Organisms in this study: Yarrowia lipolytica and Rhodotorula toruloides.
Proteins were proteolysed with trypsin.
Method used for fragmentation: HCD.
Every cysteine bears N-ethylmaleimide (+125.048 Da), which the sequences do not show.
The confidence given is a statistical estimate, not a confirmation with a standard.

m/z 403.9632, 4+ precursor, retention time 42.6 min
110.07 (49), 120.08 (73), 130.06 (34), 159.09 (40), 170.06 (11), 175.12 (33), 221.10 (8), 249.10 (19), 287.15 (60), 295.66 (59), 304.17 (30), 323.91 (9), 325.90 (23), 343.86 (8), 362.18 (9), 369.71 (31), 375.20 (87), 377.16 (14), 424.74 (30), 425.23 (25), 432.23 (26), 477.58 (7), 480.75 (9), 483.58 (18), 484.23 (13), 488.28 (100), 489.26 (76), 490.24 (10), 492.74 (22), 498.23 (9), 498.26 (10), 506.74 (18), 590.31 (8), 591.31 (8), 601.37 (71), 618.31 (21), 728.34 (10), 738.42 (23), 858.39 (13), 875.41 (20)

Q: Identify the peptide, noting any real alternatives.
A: FRQWEQHLIAER
Posterior probability: 0.99

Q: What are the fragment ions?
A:
m/z 175.12: y1+
m/z 375.20: y3+
m/z 488.28: y4+
m/z 601.37: y5+
m/z 738.42: y6+
m/z 369.71: y6++
m/z 498.26: y8++
m/z 591.31: y9++
m/z 489.26: y11+++
m/z 304.17: b2+
m/z 432.23: b3+
m/z 618.31: b4+
m/z 875.41: b6+
m/z 506.74: b7++
m/z 424.74: y7-H2O++
m/z 425.23: y7-NH3++
m/z 287.15: b2-NH3+
m/z 858.39: b6-NH3+
m/z 590.31: a4+
m/z 110.07: imm H
m/z 120.08: imm F
m/z 159.09: imm W

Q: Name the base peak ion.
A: For m/z 488.28, the assignment is y4+: the last 4 residues (IAER), charge 1+.

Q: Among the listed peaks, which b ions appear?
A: b2, b3, b4, b6 and b7.